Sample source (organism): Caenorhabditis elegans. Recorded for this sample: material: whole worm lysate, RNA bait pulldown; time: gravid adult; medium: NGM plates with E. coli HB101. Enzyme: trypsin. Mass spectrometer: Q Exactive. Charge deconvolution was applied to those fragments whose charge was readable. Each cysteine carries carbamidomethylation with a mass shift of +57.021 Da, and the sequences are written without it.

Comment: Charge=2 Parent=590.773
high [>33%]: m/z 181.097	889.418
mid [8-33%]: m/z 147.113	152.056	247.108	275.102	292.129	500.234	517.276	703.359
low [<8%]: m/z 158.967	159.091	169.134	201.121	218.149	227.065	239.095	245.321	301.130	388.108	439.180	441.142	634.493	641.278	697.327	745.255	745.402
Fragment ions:
- 147.113: y(1) +K
- 218.149: y(2) +A
- 517.276: y(5) +ANN
- 703.359: y(6) +W
- 889.418: y(8) +GE
- 292.129: b(2) +YQ
- 201.121: y(2)-17
- 500.234: y(9)-18^2
- 275.102: b(2)-17
- 159.091: Imm-W
Suggested sequence: YQGEWANNAK (confidence 99%)
PTMs: none
Theoretical neutral mass: 1179.5309 Da
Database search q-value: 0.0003
Measured neutral mass: 1179.531 Da